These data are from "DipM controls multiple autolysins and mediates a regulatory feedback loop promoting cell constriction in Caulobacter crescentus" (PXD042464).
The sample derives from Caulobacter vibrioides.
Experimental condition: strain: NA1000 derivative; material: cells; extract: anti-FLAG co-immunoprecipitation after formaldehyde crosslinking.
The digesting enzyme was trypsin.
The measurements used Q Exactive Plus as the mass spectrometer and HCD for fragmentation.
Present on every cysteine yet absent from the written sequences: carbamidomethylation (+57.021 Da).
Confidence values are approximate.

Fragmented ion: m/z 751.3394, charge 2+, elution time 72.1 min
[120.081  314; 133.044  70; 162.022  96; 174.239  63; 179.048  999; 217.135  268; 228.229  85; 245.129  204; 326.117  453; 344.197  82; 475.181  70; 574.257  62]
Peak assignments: [(179.048, "y1+ +C"), (326.117, "y2+ +F"), (245.129, "b2+ +IM"), (475.181, "b4+ +DD"), (217.135, "a2+"), (344.197, "int. PFV"), (120.081, "immonium F"), (133.044, "immonium C(cam)")]
Suggested sequence: IMDDPFVGSLTFC (prob. 0.90)
Modifications: only the fixed ones
Calculated mass: 1500.6629 Da
Precursor error: +0.9 ppm
Share of listed intensity explained: 89%
Cleavages seen: 4 of 12
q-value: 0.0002
Source protein: Elongation factor G (fusA, B8H414)
Position in protein: 316-328
Organism: Caulobacter vibrioides
Specificity: one end was not made by the enzyme